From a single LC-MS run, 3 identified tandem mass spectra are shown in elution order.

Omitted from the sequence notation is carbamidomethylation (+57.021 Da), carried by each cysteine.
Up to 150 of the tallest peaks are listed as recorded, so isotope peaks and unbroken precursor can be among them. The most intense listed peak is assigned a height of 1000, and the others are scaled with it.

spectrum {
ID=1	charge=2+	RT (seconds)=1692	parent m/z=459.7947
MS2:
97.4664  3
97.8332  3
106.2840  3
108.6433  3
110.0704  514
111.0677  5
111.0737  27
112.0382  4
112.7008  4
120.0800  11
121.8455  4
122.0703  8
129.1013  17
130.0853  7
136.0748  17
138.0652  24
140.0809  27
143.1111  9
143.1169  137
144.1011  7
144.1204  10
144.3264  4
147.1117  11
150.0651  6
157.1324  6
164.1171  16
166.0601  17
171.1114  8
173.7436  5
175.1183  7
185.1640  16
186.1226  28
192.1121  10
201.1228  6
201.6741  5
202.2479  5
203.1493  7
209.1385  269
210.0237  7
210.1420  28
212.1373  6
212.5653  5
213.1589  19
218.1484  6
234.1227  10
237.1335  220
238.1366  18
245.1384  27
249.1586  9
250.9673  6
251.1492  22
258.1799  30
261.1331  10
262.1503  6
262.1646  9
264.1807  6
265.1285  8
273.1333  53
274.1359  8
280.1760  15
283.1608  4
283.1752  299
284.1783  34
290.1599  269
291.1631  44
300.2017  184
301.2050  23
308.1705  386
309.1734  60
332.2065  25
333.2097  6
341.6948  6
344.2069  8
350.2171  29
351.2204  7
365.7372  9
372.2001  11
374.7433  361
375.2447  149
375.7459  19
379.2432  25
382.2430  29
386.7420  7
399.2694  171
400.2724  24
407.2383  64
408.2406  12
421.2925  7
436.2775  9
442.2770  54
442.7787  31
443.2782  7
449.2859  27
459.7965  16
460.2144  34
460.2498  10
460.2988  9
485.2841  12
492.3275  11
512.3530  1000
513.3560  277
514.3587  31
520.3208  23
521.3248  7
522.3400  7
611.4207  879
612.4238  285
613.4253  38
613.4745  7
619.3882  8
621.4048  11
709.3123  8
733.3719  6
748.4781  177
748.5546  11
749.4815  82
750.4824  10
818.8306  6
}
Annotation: y1 (203.1493) | y2 (300.2017) | y3 (399.2694) | y4 (512.3530) | y5 (611.4207) | y6 (748.4781) | y6^2 (374.7433) | b2 (171.1114) | b3 (308.1705) | b4 (407.2383) | b5 (520.3208) | b6 (619.3882) | y1-NH3 (186.1226) | y2-NH3 (283.1752) | y3-NH3 (382.2430) | b3-H2O (290.1599) | a2 (143.1169) | a3 (280.1760) | a4 (379.2432) | a5 (492.3275) | precursor^2 (459.7965) | internal-VL-CO (185.1640) | internal-HV-CO (209.1385) | internal-VL (213.1589) | internal-HV (237.1335) | internal-IH (251.1492) | internal-IHV (350.2171) | internal-HVLV (449.2859) | H immonium (110.0704) | H immonium M+1 (111.0737) | a2 M+1 (144.1204) | internal-HV-CO M+1 (210.1420) | internal-HV M+1 (238.1366) | y2-NH3 M+1 (284.1783) | b3-H2O M+1 (291.1631) | y2 M+1 (301.2050) | b3 M+1 (309.1734) | internal-IHV M+1 (351.2204) | y6^2 M+1 (375.2447) | y6^2 M+2 (375.7459) | y3 M+1 (400.2724) | b4 M+1 (408.2406) | precursor^2 M+1 (460.2988) | y4 M+1 (513.3560) | y4 M+2 (514.3587) | b5 M+1 (521.3248) | y5 M+1 (612.4238) | y5 M+2 (613.4253) | y6 M+1 (749.4815) | y6 M+2 (750.4824)
Match: GIHVLVPR[Dimethyl]
Certainty: 90%
Also possible: none found

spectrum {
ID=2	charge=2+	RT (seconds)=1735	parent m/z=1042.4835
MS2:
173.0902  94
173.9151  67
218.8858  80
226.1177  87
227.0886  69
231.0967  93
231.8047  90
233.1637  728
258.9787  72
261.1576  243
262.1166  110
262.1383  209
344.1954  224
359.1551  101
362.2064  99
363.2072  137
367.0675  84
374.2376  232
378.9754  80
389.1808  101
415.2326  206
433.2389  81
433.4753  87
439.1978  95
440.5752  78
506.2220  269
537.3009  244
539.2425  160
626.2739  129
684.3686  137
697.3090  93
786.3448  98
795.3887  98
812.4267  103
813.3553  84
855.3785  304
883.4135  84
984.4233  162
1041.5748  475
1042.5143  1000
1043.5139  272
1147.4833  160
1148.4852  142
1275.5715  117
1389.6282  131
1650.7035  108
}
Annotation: y2 (262.1383) | y4 (539.2425) | y5 (626.2739) | y6 (697.3090) | y8 (855.3785) | y9 (984.4233) | y10 (1147.4833) | y11 (1275.5715) | y12 (1389.6282) | b2 (261.1576) | b3 (362.2064) | b4 (433.2389) | b3-H2O (344.1954) | b4-H2O (415.2326) | a2 (233.1637) | internal-TA (173.0902) | internal-FN (262.1166) | internal-EGTA (359.1551) | y10 M+1 (1148.4852)
Match: FITAFNNKYEGTASNYDK picked at isotope +1
Certainty: 95%
Also possible: none found

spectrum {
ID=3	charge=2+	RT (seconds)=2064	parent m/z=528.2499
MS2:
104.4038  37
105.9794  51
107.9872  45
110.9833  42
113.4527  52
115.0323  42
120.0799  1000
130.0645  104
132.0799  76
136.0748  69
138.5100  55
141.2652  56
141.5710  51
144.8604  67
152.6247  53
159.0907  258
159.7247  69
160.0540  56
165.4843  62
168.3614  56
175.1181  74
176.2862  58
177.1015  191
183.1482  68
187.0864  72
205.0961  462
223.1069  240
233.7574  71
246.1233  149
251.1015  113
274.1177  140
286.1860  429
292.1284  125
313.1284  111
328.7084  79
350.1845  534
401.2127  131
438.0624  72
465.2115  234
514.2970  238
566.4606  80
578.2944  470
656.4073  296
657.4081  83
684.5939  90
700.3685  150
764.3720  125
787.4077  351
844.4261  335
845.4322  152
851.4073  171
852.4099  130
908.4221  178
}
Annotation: y2 (350.1845) | y3 (465.2115) | y4 (578.2944) | y5 (764.3720) | y6 (851.4073) | y7 (908.4221) | b2 (205.0961) | b3 (292.1284) | y2-CH4SO (286.1860) | y3-CH4SO (401.2127) | y4-CH4SO (514.2970) | y6-CH4SO (787.4077) | y7-CH4SO (844.4261) | b2-H2O (187.0864) | b3-H2O (274.1177) | a2 (177.1015) | F immonium (120.0799) | W immonium (159.0907) | y7-CH4SO M+1 (845.4322) | y6 M+1 (852.4099)
Match: FGSWLDM[Oxidation]R[Dimethyl]
Certainty: 90%
Also possible: none found

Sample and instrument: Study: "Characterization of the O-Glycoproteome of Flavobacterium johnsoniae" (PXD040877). Taxon: Flavobacterium johnsoniae UW101. Sample details: strain: UW101; material: soluble fraction; extract: SDS-PAGE gel bands, trypsin digest. Protease used: trypsin. The experiment used Orbitrap Fusion Lumos as its mass spectrometer.